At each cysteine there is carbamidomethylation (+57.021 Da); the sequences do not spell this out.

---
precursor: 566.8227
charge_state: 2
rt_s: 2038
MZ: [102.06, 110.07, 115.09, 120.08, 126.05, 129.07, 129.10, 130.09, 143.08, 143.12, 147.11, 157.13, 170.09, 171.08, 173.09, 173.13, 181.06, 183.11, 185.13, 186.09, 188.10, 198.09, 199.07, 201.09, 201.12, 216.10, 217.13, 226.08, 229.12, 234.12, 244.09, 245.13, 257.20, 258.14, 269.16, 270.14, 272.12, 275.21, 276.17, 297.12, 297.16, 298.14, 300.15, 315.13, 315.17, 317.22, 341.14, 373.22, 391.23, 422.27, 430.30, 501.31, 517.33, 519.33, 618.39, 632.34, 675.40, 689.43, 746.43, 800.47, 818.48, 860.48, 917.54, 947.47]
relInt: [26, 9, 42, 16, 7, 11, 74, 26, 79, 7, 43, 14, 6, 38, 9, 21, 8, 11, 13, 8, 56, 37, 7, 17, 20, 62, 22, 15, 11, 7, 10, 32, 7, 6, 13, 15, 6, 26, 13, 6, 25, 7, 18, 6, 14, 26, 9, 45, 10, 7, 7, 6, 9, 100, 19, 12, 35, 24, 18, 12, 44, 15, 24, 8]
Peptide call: NTVEAVPFKK, probability 99%
Mods: none
Chemical formula: C52H85N13O15
Theoretical neutral mass: 1131.6288 Da
Precursor error: +1.8 ppm
Share of listed intensity explained: 63%
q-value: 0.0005
Observed mass: 1131.631 Da
Annotated peaks:
102.06 → E immonium
120.08 → F immonium
129.10 → y1-H2O
130.09 → y1-NH3
147.11 → y1
173.09 → internal EA-CO
173.13 → internal TV-CO
183.11 → internal TV-H2O
188.10 → a2
198.09 → b2-H2O
199.07 → b2-NH3
201.09 → internal EA
201.12 → internal TV
216.10 → b2
217.13 → internal PF-CO
229.12 → internal VE
245.13 → internal PF
257.20 → y2-H2O
275.21 → y2
276.17 → internal FK
297.16 → b3-H2O
298.14 → b3-NH3
300.15 → internal VEA
315.17 → b3
373.22 → internal PFK
422.27 → y3
519.33 → y4
689.43 → y6
800.47 → y7-H2O
818.48 → y7
917.54 → y8

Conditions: Proteins were subjected to digestion with trypsin. Fragmentation was carried out by HCD, with Q Exactive as the instrument.